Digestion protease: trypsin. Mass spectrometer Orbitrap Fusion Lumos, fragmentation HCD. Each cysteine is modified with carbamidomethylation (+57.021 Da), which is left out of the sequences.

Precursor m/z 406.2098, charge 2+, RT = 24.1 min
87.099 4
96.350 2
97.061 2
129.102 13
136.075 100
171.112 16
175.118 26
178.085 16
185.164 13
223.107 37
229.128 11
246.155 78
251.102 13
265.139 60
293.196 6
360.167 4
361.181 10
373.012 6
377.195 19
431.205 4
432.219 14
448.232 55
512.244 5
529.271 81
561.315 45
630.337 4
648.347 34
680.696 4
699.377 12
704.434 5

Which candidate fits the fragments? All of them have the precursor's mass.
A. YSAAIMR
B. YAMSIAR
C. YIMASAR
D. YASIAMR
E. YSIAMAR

E
Ion types: b and y; matched: 4 for A, 3 for B, 3 for C, 3 for D and 7 for E.

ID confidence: confident
Explained peaks:
y1+	175.118
y2+	246.155
y3+	377.195
y4+	448.232
y5+	561.315
y6+	648.347
b2+	251.102
y2-NH3+	229.128
y3-NH3+	360.167
y4-NH3+	431.205
y6-H2O+	630.337
a2+	223.107
immonium Y	136.075